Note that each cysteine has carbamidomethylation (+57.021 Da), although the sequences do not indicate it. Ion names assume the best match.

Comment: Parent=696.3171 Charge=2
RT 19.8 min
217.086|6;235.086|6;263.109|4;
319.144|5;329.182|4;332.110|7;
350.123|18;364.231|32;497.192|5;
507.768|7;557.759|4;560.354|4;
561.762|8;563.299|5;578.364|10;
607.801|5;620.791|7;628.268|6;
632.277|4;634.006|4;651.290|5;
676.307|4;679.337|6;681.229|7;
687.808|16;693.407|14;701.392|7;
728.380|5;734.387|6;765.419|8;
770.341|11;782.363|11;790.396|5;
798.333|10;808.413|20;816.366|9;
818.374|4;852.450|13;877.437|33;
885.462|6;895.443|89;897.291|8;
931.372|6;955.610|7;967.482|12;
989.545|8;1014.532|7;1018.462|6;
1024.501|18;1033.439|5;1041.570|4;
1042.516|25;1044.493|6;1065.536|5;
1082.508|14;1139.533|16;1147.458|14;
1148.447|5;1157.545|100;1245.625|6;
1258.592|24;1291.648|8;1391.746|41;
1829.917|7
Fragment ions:
y(3) 350.123
y(4) 497.192
b(3) 364.231
b(5) 578.364
b(7) 808.413
b(8) 895.443
b(9) 1042.516
b(10) 1157.545
b(11) 1258.592
y(2)-H2O 217.086
y(3)-H2O 332.110
y(6)-H2O 681.229
y(10)-H2O 1147.458
b(5)-H2O 560.354
b(7)-H2O 790.396
b(8)-H2O 877.437
b(9)-H2O 1024.501
b(10)-H2O 1139.533
b(11)-H2O^2 620.791
precursor-NH3^2 687.808
Peptide: IIHLTDDSFDTD (99%)
Modified residues: none | Elemental formula: C60H90N14O24 | Mass error: -4.0 ppm | Matched intensity: 57% | Cleavages seen: 7 of 11 | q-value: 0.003 | Termini: one end was not made by the enzyme | Residues the ladder does not order: I1-H3, L4-T5

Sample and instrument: The enzyme used for digestion was trypsin. MS instrument: timsTOF Pro.